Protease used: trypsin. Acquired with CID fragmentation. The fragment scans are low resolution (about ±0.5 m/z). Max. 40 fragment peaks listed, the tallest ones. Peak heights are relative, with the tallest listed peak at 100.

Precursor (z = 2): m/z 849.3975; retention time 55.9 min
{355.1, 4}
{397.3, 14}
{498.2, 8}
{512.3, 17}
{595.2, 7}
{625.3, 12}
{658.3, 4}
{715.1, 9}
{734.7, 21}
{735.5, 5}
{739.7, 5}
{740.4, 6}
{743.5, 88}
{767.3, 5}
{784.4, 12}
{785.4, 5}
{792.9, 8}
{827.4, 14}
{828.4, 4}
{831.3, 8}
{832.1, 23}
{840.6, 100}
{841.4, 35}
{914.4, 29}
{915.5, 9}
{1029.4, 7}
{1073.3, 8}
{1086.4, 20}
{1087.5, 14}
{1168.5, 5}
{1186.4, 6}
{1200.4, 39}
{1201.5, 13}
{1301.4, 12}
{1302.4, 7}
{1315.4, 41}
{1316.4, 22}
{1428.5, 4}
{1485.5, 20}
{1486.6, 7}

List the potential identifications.
LVGLDNGDSSDLDSYK (confidence 0.99)

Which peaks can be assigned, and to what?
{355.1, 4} a4
{397.3, 14} y3
{498.2, 8} b5
{512.3, 17} y4
{595.2, 7} b6-NH3
{625.3, 12} y5
{658.3, 4} y12^2+
{715.1, 9} y13^2+
{734.7, 21} ?
{735.5, 5} ?
{739.7, 5} ?
{740.4, 6} y6
{743.5, 88} y14^2+
{767.3, 5} b8-NH3
{784.4, 12} b8
{785.4, 5} b8 13C
{792.9, 8} y15^2+
{827.4, 14} y7
{828.4, 4} y7 13C
{831.3, 8} ?
{832.1, 23} ?
{840.6, 100} precursor-H2O^2+
{841.4, 35} precursor-NH3^2+
{914.4, 29} y8
{915.5, 9} y8 13C
{1029.4, 7} y9
{1073.3, 8} b11
{1086.4, 20} y10
{1087.5, 14} y10 13C
{1168.5, 5} b12-H2O
{1186.4, 6} b12
{1200.4, 39} y11
{1201.5, 13} y11 13C
{1301.4, 12} b13
{1302.4, 7} b13 13C
{1315.4, 41} y12
{1316.4, 22} y12 13C
{1428.5, 4} y13
{1485.5, 20} y14
{1486.6, 7} y14 13C

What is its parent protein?
Beta-galactosidase (SAMN02745229_03263, A0A1M6C3T4, Butyrivibrio fibrisolvens), residues 719 to 734.